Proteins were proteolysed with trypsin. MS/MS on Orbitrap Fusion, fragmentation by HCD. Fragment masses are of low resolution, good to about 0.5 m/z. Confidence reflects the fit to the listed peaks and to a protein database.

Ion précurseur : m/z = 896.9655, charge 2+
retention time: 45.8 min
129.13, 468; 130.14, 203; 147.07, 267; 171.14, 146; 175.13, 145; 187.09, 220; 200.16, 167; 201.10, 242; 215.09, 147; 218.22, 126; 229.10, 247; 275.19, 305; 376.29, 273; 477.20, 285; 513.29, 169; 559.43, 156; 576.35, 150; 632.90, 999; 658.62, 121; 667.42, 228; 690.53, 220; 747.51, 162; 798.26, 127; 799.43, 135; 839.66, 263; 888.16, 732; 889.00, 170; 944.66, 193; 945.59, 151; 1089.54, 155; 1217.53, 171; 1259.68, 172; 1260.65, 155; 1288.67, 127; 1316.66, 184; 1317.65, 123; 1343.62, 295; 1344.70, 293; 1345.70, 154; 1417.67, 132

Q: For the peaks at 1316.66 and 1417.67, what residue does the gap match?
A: The difference is 101.01, which corresponds to threonine (T), residue mass 101.05.

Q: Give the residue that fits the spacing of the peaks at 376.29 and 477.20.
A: A difference of 100.91 is observed; it matches threonine (T), residue mass 101.05.

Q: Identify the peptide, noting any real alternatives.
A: DLANDGYRAIQVTTGAK, high, 99%

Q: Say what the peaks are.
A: y1 at 147.07; y2 at 218.22; y3 at 275.19; y4 at 376.29; y5 at 477.20; y6 at 576.35; y12++ at 632.90; y13++ at 690.53; y14++ at 747.51; y16++ at 839.66; b2 at 229.10; b10 at 1089.54; b11 at 1217.53; b12 at 1316.66; b13 at 1417.67; y1-H2O at 129.13; y2-H2O at 200.16; y8-H2O at 799.43; a12 at 1288.67; a2 or y2-NH3 at 201.10; p-H2O++ at 888.16; b12 iso1 at 1317.65

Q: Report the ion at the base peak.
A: For m/z 632.90, the assignment is y12++: the last 12 residues (GYRAIQVTTGAK), charge 2+.